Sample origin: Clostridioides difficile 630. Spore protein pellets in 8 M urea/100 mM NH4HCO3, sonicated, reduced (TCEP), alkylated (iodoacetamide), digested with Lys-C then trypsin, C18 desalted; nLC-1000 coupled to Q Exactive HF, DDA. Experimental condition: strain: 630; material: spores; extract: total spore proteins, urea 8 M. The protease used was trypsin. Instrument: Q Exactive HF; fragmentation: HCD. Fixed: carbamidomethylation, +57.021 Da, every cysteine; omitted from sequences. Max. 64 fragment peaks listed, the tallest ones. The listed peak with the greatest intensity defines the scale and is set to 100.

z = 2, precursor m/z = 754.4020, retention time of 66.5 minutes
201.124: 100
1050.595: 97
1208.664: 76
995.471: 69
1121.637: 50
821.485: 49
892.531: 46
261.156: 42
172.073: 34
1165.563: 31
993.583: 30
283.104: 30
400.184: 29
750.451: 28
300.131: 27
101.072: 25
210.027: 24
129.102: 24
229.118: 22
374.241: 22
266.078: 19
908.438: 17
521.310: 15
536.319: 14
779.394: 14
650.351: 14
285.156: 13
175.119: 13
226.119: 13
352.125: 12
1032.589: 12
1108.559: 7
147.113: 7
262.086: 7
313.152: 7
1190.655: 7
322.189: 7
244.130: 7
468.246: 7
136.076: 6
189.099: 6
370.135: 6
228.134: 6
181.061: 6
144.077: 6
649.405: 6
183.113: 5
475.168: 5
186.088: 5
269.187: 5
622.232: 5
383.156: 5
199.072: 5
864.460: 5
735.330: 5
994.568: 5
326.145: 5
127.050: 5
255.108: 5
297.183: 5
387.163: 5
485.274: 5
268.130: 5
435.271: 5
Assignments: {"y1": 175.119, "y2": 322.189, "y3": 435.271, "y4": 536.319, "y5": 649.405, "y6": 750.451, "y7": 821.485, "y8": 892.531, "y9": 993.583, "y10": 1050.595, "y11": 1121.637, "y12": 1208.664, "b2": 172.073, "b3": 300.131, "b4": 387.163, "y10-H2O": 1032.589, "y12-H2O": 1190.655, "b3-NH3": 283.104, "b4-NH3": 370.135, "a2": 144.077, "internal-GQ": 186.088, "internal-TAA-H2O": 226.119, "internal-TAA": 244.130, "immonium Q": 101.072}
Best match: NGQSAGTAATLTIFR (prob. 90%)
Mods: none
Molecular formula: C64H106N20O22
Calculated mass: 1506.7791 Da
Backbone bonds with an ion: 13 of 14
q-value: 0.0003
Protein: Exosporium glycoprotein (bclA1, Q18D69)
Location: 672-686
Species: Clostridioides difficile
Likely interfering peptide: DLNGLSEEEFINK/2 at m/z 754.37, with y1 147.113, b2 229.118, y2 261.156, y3 374.241, b4 400.184, y4 521.310, y5 650.351, y6 779.394, y7 908.438, y8 995.471, y9 1108.559